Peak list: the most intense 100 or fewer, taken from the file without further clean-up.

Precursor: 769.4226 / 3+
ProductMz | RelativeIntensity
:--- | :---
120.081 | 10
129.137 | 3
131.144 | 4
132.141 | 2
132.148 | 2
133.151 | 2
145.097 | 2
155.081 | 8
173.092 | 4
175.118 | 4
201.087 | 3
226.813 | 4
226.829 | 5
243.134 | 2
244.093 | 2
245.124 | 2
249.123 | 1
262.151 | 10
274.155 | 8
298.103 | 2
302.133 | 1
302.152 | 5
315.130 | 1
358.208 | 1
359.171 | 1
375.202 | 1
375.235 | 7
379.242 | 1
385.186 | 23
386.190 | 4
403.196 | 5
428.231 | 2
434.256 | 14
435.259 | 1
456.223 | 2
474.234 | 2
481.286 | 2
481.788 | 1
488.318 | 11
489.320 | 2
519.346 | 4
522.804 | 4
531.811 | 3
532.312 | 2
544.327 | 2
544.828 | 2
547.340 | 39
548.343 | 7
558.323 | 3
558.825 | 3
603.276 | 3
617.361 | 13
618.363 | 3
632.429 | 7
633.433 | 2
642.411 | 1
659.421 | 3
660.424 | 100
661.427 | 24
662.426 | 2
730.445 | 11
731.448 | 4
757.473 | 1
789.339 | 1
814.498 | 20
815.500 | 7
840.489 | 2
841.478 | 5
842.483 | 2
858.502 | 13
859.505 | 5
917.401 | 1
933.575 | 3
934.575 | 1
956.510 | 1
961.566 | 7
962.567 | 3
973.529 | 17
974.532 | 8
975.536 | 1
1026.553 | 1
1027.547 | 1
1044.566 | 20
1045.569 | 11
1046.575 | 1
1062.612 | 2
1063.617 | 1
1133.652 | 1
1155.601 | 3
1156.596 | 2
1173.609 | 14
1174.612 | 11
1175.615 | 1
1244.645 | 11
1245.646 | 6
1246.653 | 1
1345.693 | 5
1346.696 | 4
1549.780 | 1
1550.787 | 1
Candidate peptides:
1. [+304.2071]-ELLPGFTAEADQLELLSR (prob. 99%)
Modified residues: a TMTpro tag on the N-terminus
Precursor mass error: -1.3 ppm
Intensity explained: 87%
Bonds covered: 17 of 17
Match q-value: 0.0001
Neutral mass: 2305.246 Da
Residues the ladder does not order: none
Labelled peaks:
y1+	175.118
y2+	262.151
y3+	375.235
y4+	488.318
y5+	617.361
y6+	730.445
y7+	858.502
y8+	973.529
y9+	1044.566
y10+	1173.609
y11+	1244.645
y12+	1345.693
y14+	1549.780
b1+	434.256
b2+	547.340
b3+	660.424
b4+	757.473
b5+	814.498
b6+	961.566
b7+	1062.612
b8+	1133.652
y2-NH3+	245.124
y3-NH3+	358.208
y7-H2O+	840.489
y7-NH3+	841.478
y8-NH3+	956.510
y9-H2O+	1026.553
y9-NH3+	1027.547
y10-H2O+	1155.601
b3-H2O+	642.411
a2+	519.346
a3+	632.429
a6+	933.575
int TA-CO	145.097
int PG	155.081
int TA	173.092
int AE	201.087
int LE	243.134
int DQ	244.093
int FT	249.123
int TAE	302.133
int PGF	302.152
int ADQ	315.130
int PGFT	403.196
int PGFTA	474.234
int PGFTAE	603.276
immonium F	120.081
reporter ion	129.137
reporter ion	131.144
reporter ion	132.141
reporter ion	132.148
reporter ion	133.151
b1+ isotope	435.259
y4+ isotope	489.320
b2+ isotope	548.343
y5+ isotope	618.363
a3+ isotope	633.433
b3+ isotope	661.427
b3+ 2nd isotope	662.426
y6+ isotope	731.448
b5+ isotope	815.500
y7-NH3+ isotope	842.483
y7+ isotope	859.505
a6+ isotope	934.575
b6+ isotope	962.567
y8+ isotope	974.532
y8+ 2nd isotope	975.536
y9+ isotope	1045.569
y9+ 2nd isotope	1046.575
b7+ isotope	1063.617
y10-H2O+ isotope	1156.596
y10+ isotope	1174.612
y10+ 2nd isotope	1175.615
y11+ isotope	1245.646
y11+ 2nd isotope	1246.653
y12+ isotope	1346.696
y14+ isotope	1550.787

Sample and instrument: Peptides were generated by digestion with trypsin. Instrument for these spectra: Orbitrap Fusion Lumos.